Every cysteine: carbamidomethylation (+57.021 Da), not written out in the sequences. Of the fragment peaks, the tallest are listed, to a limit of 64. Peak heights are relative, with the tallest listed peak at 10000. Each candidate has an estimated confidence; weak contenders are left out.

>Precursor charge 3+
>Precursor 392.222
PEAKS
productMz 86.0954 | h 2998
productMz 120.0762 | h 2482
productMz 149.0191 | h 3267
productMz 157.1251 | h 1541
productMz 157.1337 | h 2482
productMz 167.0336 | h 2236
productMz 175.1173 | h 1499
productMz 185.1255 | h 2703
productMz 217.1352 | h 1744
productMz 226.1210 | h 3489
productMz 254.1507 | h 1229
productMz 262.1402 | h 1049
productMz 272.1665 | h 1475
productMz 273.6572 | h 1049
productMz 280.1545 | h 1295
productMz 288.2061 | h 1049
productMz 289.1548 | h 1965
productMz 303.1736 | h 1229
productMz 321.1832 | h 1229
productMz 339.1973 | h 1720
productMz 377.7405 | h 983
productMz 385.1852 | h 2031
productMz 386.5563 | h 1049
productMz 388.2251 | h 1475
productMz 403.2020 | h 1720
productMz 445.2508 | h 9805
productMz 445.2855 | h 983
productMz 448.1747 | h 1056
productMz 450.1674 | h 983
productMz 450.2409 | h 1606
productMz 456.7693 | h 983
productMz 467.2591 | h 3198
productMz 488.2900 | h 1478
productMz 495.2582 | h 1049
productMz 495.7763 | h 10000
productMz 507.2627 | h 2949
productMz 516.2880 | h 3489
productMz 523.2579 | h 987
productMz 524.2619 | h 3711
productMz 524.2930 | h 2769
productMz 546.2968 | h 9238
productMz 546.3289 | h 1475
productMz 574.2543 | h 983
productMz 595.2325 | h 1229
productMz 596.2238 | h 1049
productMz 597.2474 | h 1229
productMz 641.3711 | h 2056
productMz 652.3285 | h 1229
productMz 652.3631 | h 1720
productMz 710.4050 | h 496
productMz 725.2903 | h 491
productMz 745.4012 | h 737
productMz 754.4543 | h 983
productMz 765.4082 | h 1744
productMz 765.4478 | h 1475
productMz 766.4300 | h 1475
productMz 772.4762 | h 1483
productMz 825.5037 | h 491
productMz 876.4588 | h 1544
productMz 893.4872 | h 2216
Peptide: MLSALLTGVNR
ID confidence: very strong
Intensity explained: 35%; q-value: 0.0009; Protein's organism: Homo sapiens; Precursor neutral mass: 1173.644 Da; Order not shown by the fragments: M1-A4, V9-N10
Annotated peaks: y1 at 175.1173 | y3 at 388.2251 | y4 at 445.2508 | y5 at 546.2968 | y5++ at 273.6572 | y7 at 772.4762 | b4 at 403.2020 | b5 at 516.2880 | y6-H2O at 641.3711 | y7-H2O at 754.4543 | y8-H2O at 825.5037 | y9-H2O++ at 456.7693 | b4-H2O at 385.1852 | a2 at 217.1352 | a5 at 488.2900 | precursor-NH3+++ at 386.5563 | immonium L/I at 86.0954

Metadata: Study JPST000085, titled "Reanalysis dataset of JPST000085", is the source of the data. The material is from Homo sapiens. The sample: strain: 585A1 induced pluripotent stem cell line; material: cells. Digestion protease: trypsin. Source instrument: TripleTOF 5600.